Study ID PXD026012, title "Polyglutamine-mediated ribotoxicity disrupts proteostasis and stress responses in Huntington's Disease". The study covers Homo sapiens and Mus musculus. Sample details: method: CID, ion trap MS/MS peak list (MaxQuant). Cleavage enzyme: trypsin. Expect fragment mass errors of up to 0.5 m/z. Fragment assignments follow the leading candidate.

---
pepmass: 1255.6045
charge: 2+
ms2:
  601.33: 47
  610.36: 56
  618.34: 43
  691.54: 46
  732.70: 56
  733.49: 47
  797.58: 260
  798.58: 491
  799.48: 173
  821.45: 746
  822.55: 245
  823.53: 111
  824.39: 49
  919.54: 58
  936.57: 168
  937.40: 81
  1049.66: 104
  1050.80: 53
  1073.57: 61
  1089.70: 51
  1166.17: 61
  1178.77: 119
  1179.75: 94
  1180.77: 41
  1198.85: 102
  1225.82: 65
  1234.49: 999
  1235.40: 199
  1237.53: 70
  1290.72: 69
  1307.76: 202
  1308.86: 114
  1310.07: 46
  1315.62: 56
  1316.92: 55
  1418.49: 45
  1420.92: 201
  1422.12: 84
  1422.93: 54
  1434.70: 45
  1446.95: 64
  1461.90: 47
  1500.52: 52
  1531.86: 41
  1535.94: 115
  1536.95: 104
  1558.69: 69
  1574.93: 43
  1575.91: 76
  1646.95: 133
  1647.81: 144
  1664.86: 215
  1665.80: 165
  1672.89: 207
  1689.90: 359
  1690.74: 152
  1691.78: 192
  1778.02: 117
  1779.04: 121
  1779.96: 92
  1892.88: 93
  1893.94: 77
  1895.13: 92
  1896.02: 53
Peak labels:
m/z 821.45: y(7)
m/z 936.57: y(8)
m/z 1049.66: y(9)
m/z 1178.77: y(10)
m/z 1307.76: y(11)
m/z 1420.92: y(12)
m/z 1535.94: y(13)
m/z 1664.86: y(14)
m/z 1778.02: y(15)
m/z 1892.88: y(16)
m/z 1198.85: y(20)(2+)
m/z 618.34: b(5)
m/z 733.49: b(6)
m/z 1461.90: b(12)
m/z 1574.93: b(13)
m/z 1689.90: b(14)
m/z 919.54: y(8)-NH3
m/z 1290.72: y(11)-NH3
m/z 1646.95: y(14)-H2O
m/z 601.33: b(5)-NH3
m/z 1073.57: b(9)-NH3
m/z 1672.89: b(14)-NH3
m/z 822.55: y(7) 13C
m/z 937.40: y(8) 13C
m/z 1050.80: y(9) 13C
m/z 1179.75: y(10) 13C
m/z 1308.86: y(11) 13C
m/z 1536.95: y(13) 13C
m/z 1647.81: y(14)-H2O 13C
m/z 1665.80: y(14) 13C
m/z 1690.74: b(14) 13C
m/z 1779.04: y(15) 13C
m/z 1893.94: y(16) 13C
Likeliest peptide: (+43.01)-AFKDIDIEDLEELDPDFIMAK 0.80; else AFK(+43.01)DIDIEDLEELDPDFIMAK 0.10; else another sequence or form 0.10
Localization is not certain.
Measured neutral mass: 2509.194 Da